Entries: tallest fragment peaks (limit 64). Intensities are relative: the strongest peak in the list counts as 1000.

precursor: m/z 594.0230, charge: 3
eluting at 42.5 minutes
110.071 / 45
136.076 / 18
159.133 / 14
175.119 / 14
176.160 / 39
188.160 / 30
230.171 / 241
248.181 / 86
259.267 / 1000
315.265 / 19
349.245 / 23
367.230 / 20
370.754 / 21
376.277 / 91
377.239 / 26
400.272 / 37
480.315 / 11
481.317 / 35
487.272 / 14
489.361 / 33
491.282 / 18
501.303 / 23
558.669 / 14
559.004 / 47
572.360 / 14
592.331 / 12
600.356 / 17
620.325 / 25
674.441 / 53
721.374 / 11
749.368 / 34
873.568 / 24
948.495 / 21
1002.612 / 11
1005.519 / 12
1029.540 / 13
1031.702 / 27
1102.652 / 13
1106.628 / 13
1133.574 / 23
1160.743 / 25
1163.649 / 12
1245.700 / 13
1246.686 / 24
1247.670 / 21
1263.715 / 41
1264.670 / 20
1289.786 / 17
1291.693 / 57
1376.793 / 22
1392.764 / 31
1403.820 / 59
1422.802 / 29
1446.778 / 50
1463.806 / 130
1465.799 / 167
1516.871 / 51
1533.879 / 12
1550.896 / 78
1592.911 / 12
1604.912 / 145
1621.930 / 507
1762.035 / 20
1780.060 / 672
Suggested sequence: (+229.16)-FNEEK(+229.16)GQLK(+229.16)
P(correct): 90%
Molecular formula: C72[13C]12H137N16[15N]3O22
Monoisotopic mass: 1779.0499 Da
Error: -1.5 ppm
Bonds covered: 8 of 8
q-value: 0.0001
Neutral mass: 1779.047 Da
Fragment assignments:
110.071 / 45 (unknown)
136.076 / 18 (unknown)
159.133 / 14 (unknown)
175.119 / 14 (unknown)
176.160 / 39 (unknown)
188.160 / 30 (unknown)
230.171 / 241 (intact tag)
248.181 / 86 (unknown)
259.267 / 1000 (unknown)
315.265 / 19 (unknown)
349.245 / 23 (a1)
367.230 / 20 (unknown)
370.754 / 21 (unknown)
376.277 / 91 (y1)
377.239 / 26 (b1)
400.272 / 37 (unknown)
480.315 / 11 (unknown)
481.317 / 35 (unknown)
487.272 / 14 (unknown)
489.361 / 33 (y2)
491.282 / 18 (b2)
501.303 / 23 (unknown)
558.669 / 14 (unknown)
559.004 / 47 (unknown)
572.360 / 14 (y6-NH3 2+)
592.331 / 12 (a3)
600.356 / 17 (unknown)
620.325 / 25 (b3)
674.441 / 53 (y4)
721.374 / 11 (a4)
749.368 / 34 (b4)
873.568 / 24 (unknown)
948.495 / 21 (unknown)
1002.612 / 11 (unknown)
1005.519 / 12 (unknown)
1029.540 / 13 (unknown)
1031.702 / 27 (y5)
1102.652 / 13 (unknown)
1106.628 / 13 (b5)
1133.574 / 23 (unknown)
1160.743 / 25 (y6)
1163.649 / 12 (b6)
1245.700 / 13 (unknown)
1246.686 / 24 (unknown)
1247.670 / 21 (unknown)
1263.715 / 41 (unknown)
1264.670 / 20 (unknown)
1289.786 / 17 (y7)
1291.693 / 57 (unknown)
1376.793 / 22 (unknown)
1392.764 / 31 (unknown)
1403.820 / 59 (y8)
1422.802 / 29 (unknown)
1446.778 / 50 (unknown)
1463.806 / 130 (unknown)
1465.799 / 167 (unknown)
1516.871 / 51 (unknown)
1533.879 / 12 (unknown)
1550.896 / 78 (unknown)
1592.911 / 12 (unknown)
1604.912 / 145 (unknown)
1621.930 / 507 (unknown)
1762.035 / 20 (unknown)
1780.060 / 672 (precursor)

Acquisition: Species of origin: Bacillus subtilis PY79. Recorded for this sample: strain: PY79; material: mature spores; extract: high pH reversed-phase peptide fraction; fraction: 5. Proteolysis was carried out with trypsin. What were the spectra measured on? Orbitrap Fusion.